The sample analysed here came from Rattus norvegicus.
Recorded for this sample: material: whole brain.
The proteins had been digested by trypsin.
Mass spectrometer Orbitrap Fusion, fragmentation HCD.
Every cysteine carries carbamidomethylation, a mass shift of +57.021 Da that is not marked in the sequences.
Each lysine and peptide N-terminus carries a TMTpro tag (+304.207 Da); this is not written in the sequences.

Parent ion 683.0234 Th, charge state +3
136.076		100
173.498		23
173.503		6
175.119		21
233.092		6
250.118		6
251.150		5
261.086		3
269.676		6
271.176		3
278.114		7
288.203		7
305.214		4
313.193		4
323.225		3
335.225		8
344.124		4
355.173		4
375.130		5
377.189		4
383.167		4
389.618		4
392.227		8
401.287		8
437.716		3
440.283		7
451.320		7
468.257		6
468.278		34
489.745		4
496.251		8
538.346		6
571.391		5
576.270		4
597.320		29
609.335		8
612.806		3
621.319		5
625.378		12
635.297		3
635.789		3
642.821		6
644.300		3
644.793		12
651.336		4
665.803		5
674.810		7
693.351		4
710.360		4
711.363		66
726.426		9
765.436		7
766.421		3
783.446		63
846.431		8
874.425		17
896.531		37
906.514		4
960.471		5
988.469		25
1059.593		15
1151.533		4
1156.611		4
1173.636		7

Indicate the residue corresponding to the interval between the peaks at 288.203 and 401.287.
Observed difference: 113.084. Matching residue: leucine or isoleucine (L/I). Residue mass: 113.084.

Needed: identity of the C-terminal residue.
R (arginine).

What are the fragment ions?
136.076 imm(Y), 175.119 y1+, 250.118 internal NY-CO, 251.150 internal HL, 269.676 y4++, 271.176 y2-NH3+, 278.114 internal NY, 288.203 y2+, 305.214 tag ion, 313.193 y5++, 383.167 internal GTSH, 392.227 y7++, 401.287 y3+, 440.283 a1+, 468.278 b1+, 538.346 y4+, 597.320 b2+, 625.378 y5+, 693.351 b3-H2O+, 711.363 b3+, 726.426 y6+, 765.436 y7-H2O+, 766.421 y7-NH3+, 783.446 y7+, 846.431 a4+, 874.425 b4+, 896.531 y8+, 960.471 a5+, 988.469 b5+, 1059.593 y9+, 1151.533 b6+, 1156.611 y10-NH3+, 1173.636 y10+

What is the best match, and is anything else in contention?
YENYNYLGTSHLLR
Certainty: firm
Other contenders: nothing close

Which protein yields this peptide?
Cytochrome b-c1 complex subunit 2, mitochondrial (Uqcrc2, P32551), residues 70 to 83.

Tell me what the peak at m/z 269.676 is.
m/z: 269.676 | Ion: y4++ | Description: the last 4 residues (HLLR), charge 2+

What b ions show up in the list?
b1, b2, b3, b4, b5 and b6.

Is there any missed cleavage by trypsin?
None were missed.